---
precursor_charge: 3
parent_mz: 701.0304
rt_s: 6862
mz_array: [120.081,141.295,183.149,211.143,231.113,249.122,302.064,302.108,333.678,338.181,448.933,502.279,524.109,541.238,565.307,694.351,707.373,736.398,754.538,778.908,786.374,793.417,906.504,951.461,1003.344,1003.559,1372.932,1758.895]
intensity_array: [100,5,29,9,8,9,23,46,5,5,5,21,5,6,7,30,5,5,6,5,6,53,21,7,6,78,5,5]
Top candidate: EFDGKLNFFPIVENIYR (strong, 90%)
Mass error: +0.6 ppm | Intensity explained: 73% | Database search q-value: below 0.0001 | Protein match: Phosphoribosylaminoimidazole carboxylase (BSQ49_01890, A0A3S6QRZ6) | Residues: 199-215 | Protein's organism: Liquorilactobacillus hordei | Order taken from the database: E1-F8, N14-I15, Y16-R17
Annotation:
immonium F 120.081
int(PI-CO) 183.149
int(PI) 211.143
a2 249.122
y2 338.181
y8++ 502.279
y4 565.307
y5 694.351
b7-H2O 786.374
y6 793.417
y7 906.504
b8 951.461
y8 1003.559

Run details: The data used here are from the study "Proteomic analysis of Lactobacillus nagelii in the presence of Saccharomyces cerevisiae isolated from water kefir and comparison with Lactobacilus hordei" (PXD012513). The sample: organism: Liquorilactobacillus hordei; strain: TMW 1.1822; material: whole culture cells; treatment: none (single culture); time: 10 hour; medium: water kefir medium. Protease: trypsin. Mass spectrometer: Q Exactive HF. Fragmentation method: HCD.